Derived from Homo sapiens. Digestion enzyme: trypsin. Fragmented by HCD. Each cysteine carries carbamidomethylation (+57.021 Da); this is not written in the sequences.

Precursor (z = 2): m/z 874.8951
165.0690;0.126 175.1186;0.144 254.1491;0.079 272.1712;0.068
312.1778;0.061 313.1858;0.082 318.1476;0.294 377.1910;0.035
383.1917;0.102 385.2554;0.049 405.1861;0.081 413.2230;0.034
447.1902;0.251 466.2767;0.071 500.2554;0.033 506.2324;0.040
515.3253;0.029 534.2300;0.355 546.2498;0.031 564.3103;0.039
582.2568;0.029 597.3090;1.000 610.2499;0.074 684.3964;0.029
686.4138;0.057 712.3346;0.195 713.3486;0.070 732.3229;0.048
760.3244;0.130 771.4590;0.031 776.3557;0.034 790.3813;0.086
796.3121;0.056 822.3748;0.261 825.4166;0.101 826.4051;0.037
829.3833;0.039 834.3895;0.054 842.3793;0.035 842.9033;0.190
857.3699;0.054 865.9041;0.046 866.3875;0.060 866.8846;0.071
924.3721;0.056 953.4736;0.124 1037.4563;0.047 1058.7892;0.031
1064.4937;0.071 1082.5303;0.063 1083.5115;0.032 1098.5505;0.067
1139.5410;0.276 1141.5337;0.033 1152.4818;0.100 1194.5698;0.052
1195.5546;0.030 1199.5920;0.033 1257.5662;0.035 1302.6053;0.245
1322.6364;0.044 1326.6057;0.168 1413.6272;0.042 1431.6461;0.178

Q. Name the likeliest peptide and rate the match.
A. [Acetyl]-M[Oxidation]KEYGEQIDPSTHR 99%

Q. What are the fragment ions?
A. 175.12 (y1), 254.15 (b2-CH4SO), 312.18 (y2), 318.15 (b2), 383.19 (b3-CH4SO), 413.22 (y3), 447.19 (b3), 500.26 (y4), 546.25 (b4-CH4SO), 582.26 (a4), 597.31 (y5), 610.25 (b4), 712.33 (y6), 796.31 (b6), 825.42 (y7), 866.39 (p-NH3++), 866.88 (p-NH3++ 13C), 924.37 (b7), 953.47 (y8), 1037.46 (b8), 1064.49 (y9-H2O), 1082.53 (y9), 1139.54 (y10), 1152.48 (b9), 1302.61 (y11), 1413.63 (y12-H2O), 1431.65 (y12)

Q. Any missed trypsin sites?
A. The chain stayed uncut after K2, which makes 1.

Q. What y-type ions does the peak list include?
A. y1, y2, y3, y4, y5, y6, y7, y8, y9, y10, y11 and y12.

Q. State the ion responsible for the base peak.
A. The peak at m/z 597.3090 is the ion y5, which here means the last 5 residues (PSTHR), charge 1+.

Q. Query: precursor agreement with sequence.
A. Compared with the calculated m/z (874.8991), the error amounts to -4.5 ppm.